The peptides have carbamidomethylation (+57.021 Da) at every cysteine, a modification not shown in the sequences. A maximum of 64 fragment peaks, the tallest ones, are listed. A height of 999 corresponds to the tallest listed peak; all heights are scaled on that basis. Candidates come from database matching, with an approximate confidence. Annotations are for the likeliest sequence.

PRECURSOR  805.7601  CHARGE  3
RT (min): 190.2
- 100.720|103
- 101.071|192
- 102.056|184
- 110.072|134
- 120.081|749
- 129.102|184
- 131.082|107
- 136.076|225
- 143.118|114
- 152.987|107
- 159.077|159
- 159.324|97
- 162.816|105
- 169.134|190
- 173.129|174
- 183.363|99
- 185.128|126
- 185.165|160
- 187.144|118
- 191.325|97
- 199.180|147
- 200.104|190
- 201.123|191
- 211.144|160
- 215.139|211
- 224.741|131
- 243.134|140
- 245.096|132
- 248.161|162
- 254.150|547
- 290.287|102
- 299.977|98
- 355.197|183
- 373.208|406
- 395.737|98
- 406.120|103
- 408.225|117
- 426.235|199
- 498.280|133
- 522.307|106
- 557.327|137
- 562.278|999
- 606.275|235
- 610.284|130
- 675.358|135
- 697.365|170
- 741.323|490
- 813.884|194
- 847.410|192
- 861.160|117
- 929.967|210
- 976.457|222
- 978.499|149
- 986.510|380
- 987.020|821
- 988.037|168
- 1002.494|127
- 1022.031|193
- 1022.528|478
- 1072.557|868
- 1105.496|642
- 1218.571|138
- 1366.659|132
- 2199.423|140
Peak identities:
y2 +TK: 248.161
y5 +DNE: 606.275
y7 +QL: 847.410
y8 +E: 976.457
y9 +E: 1105.496
y10 +L: 1218.571
y16^2: 929.967
y17^2 +L: 986.510
y18^2 +A: 1022.031
y19^2 +T: 1072.557
b2 +AS: 159.077
b4 +IT: 373.208
b6 +AL: 557.327
y1-18: 129.102
b3-18: 254.150
b4-18: 355.197
b5-18: 426.235
a2: 131.082
Imm-Q: 101.071
Imm-E: 102.056
y17^2 isotope: 987.020
ID: ASITALEAKIAQLEEQLDNETK
Confidence: 99%
Bonds covered: 11 of 21
From protein: Myosin-9 (MYH9, P35579)
Position in protein: 1807-1828
Taxon: Homo sapiens
Neutral mass: 2414.258 Da

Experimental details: Organism of origin: Homo sapiens. Experimental condition: material: cells; strain: 143B.TK- and its rho0 derivative (mixed); method: SILAC labelling, Q Exactive; silac mix: rho0 cells versus parental 143B.TK- cells. Digestion protease: trypsin. Fragmentation type: HCD.